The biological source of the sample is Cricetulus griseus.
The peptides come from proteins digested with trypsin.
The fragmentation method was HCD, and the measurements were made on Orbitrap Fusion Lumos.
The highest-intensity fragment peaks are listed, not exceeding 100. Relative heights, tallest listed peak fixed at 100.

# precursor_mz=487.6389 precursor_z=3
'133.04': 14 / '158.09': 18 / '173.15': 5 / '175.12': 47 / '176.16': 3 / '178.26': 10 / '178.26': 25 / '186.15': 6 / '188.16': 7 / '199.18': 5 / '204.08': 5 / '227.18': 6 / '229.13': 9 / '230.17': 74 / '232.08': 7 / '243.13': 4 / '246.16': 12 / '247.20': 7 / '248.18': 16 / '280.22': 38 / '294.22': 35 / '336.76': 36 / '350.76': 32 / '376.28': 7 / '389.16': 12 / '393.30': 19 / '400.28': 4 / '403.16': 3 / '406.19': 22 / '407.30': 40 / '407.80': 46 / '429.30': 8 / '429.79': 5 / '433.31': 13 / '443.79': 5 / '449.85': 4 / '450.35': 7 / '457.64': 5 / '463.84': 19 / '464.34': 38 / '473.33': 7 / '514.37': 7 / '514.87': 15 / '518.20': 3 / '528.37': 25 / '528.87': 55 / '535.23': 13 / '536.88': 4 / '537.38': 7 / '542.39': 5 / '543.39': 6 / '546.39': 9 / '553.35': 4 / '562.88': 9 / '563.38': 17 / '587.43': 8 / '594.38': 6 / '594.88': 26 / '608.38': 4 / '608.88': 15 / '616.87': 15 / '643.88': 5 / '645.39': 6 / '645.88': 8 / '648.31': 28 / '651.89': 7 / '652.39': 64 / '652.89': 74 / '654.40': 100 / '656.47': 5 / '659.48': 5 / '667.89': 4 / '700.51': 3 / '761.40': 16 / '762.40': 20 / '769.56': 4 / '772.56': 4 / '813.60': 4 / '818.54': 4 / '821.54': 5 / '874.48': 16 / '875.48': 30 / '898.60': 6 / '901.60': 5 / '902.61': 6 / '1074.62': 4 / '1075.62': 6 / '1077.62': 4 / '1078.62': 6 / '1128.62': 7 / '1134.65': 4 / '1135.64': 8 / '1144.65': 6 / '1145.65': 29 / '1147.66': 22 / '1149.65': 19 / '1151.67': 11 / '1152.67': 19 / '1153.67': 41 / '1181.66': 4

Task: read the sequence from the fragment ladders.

From precursor m/z 487.6389 and charge 3+, the neutral mass comes to 1459.895 Da.

y-ion series, C-terminus onward, starting at 19.018 (water plus a proton):
y1 175.12: +156.10 = R
y2 246.16: +71.04 = A
y3 406.19: +160.03 = C(+57.02)
y4 535.23: +129.04 = E
y5 648.31: +113.08 = L/I
y6 761.40: +113.09 = L/I
y7 874.48: +113.08 = L/I
Delta mass, final y ion to intact peptide (MH+): 586.42 = K(+229.16) with the terminal +229.16

b series read N-terminus first; origin at a proton (1.007):
b1 587.43: +586.42 = K(+229.16) with the terminal +229.16
b2 700.51: +113.08 = L/I
b3 813.60: +113.09 = L/I

The sequence assigned to this spectrum is [+229.1629]-K[+229.1629]LILEC[+57.0215]AR, and its computed mass is 1459.895 Da. The masses do not tell L from I, so that choice is not read from the ladders.

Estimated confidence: 0.99
Fragment ions: 133.04 C(cam) immonium; 158.09 y1-NH3; 175.12 y1; 229.13 y2-NH3; 230.17 tag ion; 246.16 y2; 294.22 b1++; 350.76 b2++; 389.16 y3-NH3; 403.16 internal LEC[+57.0215]; 406.19 y3; 407.30 b3++; 463.84 b4++; 518.20 y4-NH3; 528.37 b5++; 535.23 y4; 587.43 b1; 608.38 b6++; 648.31 y5; 700.51 b2; 761.40 y6; 813.60 b3; 874.48 y7